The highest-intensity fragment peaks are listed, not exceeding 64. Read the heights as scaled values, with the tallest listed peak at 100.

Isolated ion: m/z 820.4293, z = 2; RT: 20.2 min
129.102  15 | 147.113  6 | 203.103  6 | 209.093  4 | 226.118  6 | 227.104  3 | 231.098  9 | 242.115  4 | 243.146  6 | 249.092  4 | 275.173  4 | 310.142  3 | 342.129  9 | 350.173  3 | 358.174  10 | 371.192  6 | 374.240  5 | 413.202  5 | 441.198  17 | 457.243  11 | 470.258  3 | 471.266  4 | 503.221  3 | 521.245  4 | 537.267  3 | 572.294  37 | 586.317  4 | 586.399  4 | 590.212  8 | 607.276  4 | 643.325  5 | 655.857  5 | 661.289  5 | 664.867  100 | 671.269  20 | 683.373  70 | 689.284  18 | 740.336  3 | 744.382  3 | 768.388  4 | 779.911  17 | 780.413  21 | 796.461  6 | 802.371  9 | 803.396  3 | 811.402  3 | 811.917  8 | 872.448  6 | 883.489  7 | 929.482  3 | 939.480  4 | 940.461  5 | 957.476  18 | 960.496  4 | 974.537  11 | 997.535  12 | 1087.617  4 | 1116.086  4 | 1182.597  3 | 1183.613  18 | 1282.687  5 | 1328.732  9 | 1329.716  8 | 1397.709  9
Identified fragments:
129.10: y1-H2O
147.11: y1
226.12: b2-NH3
243.15: b2
275.17: y2
310.14: PPD internal
358.17: b3
374.24: y3
457.24: b4
537.27: PPDVQ internal
586.32: y5
643.33: b5
683.37: y6
740.34: b6-NH3
796.46: y7
811.92: precursor-NH3++
883.49: y8
929.48: a8
939.48: b8-H2O
940.46: b8-NH3
957.48: b8
997.54: y9
1183.61: y10
1282.69: y11
1397.71: y12
Candidate: NKDVWNSLPPDVQK - very high
Elemental formula: C73H114N20O23; Monoisotopic mass: 1638.8366 Da; Intensity explained: 39%; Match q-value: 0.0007; Source protein: TRAP-type C4-dicarboxylate transport system, substrate-binding protein (SAMN02745219_00230, A0A1M6APT6); Neutral mass: 1638.844 Da; Peptide ends: one end was not made by the enzyme; Residues the ladder does not order: N1-K2, P10-D11

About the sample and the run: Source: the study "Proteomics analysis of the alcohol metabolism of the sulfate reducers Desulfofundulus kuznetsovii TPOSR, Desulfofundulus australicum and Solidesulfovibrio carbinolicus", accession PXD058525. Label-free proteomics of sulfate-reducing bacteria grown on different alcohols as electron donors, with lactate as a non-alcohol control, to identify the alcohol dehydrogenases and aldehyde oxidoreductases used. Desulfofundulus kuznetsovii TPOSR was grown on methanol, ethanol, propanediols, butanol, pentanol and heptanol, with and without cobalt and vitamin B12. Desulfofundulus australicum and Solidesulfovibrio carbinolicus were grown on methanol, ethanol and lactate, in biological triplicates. Conditions of this sample: organism: Desulfofundulus kuznetsovii; strain: TPOSR; material: cells; genotype: wild type; treatment: electron donor: butanol; dose: 5 mM; medium: sulfate basal medium with cobalt and vitamin B12; time: mid-exponential phase; setting: 55 °C. The peptides result from digestion with trypsin. The instrument in this experiment was Orbitrap Exploris 480; ions were fragmented by HCD.